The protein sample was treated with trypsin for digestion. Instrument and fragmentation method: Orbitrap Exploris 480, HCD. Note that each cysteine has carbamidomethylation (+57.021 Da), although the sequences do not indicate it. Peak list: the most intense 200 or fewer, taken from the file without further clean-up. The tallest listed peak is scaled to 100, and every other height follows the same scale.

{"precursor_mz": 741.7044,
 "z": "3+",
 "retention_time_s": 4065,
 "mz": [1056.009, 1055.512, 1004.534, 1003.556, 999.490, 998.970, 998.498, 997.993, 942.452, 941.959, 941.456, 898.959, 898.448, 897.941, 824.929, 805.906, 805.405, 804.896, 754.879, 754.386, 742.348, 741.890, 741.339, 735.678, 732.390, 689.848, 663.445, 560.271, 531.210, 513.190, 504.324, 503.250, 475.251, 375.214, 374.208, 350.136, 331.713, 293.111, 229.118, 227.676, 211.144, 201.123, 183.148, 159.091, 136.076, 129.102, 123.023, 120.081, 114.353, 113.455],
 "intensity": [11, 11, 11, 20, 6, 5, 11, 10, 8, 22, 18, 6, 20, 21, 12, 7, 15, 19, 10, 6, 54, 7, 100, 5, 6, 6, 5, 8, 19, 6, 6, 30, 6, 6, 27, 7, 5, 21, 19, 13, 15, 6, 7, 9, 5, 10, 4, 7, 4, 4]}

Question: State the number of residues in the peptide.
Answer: 19 amino acid residues.

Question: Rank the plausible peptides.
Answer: LDLSWTESCKPTATEPLFK - 99%

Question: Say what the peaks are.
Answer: y4 = 504.324 | y9 = 1003.556 | y12++ = 689.848 | y13++ = 754.386 | y14++ = 804.896 | y15++ = 897.941 | y16++ = 941.456 | y17++ = 997.993 | y18++ = 1055.512 | b2 = 229.118 | y1-H2O = 129.102 | a2 = 201.123 | immonium F = 120.081 | immonium W = 159.091 | y15++ isotope = 898.448 | y16++ isotope = 941.959 | y16++ 2nd isotope = 942.452 | y17++ isotope = 998.498 | y18++ isotope = 1056.009

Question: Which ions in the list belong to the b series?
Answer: b2.